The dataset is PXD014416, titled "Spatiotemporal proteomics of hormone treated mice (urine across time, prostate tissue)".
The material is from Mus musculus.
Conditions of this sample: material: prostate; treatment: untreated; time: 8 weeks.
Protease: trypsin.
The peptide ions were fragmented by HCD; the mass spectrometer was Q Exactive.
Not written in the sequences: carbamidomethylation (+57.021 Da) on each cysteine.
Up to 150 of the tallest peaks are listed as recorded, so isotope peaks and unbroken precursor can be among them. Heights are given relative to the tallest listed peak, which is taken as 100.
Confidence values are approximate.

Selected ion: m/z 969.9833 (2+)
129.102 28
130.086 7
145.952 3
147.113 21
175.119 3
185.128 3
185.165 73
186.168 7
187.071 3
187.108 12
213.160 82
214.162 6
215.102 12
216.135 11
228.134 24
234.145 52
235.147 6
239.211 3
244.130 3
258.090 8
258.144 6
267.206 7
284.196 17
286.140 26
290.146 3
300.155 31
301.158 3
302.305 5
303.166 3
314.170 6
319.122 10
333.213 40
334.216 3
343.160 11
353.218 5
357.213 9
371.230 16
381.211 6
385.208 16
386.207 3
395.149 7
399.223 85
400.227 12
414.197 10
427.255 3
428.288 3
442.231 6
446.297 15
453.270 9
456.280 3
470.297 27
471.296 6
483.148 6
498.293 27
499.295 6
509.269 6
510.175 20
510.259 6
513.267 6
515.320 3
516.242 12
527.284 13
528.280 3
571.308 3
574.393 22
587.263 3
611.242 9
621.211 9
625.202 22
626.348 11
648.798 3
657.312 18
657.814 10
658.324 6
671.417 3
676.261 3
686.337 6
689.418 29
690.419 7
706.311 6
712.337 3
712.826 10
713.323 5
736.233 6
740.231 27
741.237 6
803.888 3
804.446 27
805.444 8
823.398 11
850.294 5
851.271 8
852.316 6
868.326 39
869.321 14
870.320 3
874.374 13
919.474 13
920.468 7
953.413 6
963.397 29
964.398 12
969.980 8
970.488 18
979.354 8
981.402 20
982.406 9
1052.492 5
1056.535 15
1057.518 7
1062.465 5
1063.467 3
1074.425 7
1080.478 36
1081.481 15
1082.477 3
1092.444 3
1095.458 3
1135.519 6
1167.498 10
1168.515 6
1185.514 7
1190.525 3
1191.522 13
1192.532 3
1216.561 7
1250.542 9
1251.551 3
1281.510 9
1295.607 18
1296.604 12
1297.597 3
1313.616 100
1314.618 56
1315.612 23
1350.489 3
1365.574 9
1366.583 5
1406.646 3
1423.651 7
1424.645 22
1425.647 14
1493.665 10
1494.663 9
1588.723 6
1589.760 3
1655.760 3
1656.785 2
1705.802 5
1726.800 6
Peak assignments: y1-H2O = 129.102 | y1-NH3 = 130.086 | y1 = 147.113 | LA internal = 185.128 | a2 = 185.165 | a2 isotope = 186.168 | AD internal = 187.071 | VS internal = 187.108 | b2 = 213.160 | b2 isotope = 214.162 | DV internal = 215.102 | y2-H2O = 216.135 | VQ internal = 228.134 | y2 = 234.145 | y2 isotope = 235.147 | DK internal = 244.130 | PC internal = 258.090 | b3 = 284.196 | ADV internal = 286.140 | LAD internal = 300.155 | LAD internal isotope = 301.158 | y3 = 333.213 | y3 isotope = 334.216 | DVQ internal = 343.160 | DKI internal = 357.213 | a4 = 371.230 | b4-H2O = 381.211 | PCH internal = 395.149 | b4 = 399.223 | b4 isotope = 400.227 | ADVQ internal = 414.197 | y4-H2O = 428.288 | y4 = 446.297 | DKIV internal = 456.280 | a5 = 470.297 | a5 isotope = 471.296 | HDN[Deamidated]D internal = 483.148 | b5 = 498.293 | b5 isotope = 499.295 | PCHD internal = 510.175 | y5 = 574.393 | PCHDN[Deamidated] internal = 625.202 | b6 = 626.348 | y11-NH3++ = 648.798 | y11++ = 657.312 | y11++ isotope = 657.814 | y6 = 689.418 | y6 isotope = 690.419 | y12-H2O++ = 712.337 | y12-NH3++ = 712.826 | y12-NH3++ isotope = 713.323 | PCHDN[Deamidated]D internal = 740.231 | PCHDN[Deamidated]D internal isotope = 741.237 | y7 = 804.446 | y7 isotope = 805.444 | y8 = 919.474 | prec++ = 969.980 | prec++ isotope = 970.488 | y9 = 1056.535 | b10 = 1135.519 | y10 = 1216.561 | b11 = 1250.542 | b11 isotope = 1251.551 | y11-H2O = 1295.607 | y11-H2O isotope = 1296.604 | y11-H2O 2nd isotope = 1297.597 | y11 = 1313.616 | y11 isotope = 1314.618 | y11 2nd isotope = 1315.612 | b12 = 1365.574 | b12 isotope = 1366.583 | y12-H2O = 1423.651 | y12-NH3 = 1424.645 | y12-NH3 isotope = 1425.647 | b13 = 1493.665 | b13 isotope = 1494.663 | y14 = 1655.760 | y15 = 1726.800
Top hit: VLADVQPCHDN[Deamidated]DKIVSK (prob. 99%)
Formula: C82H135N23O29S
Explained intensity: 71%
Protein: Mucin-2 (Fcgbpl1, E9PVG8)
Protein positions: 2453-2469
Observed mass: 1937.952 Da
Residues whose order the peaks leave open: V1-L2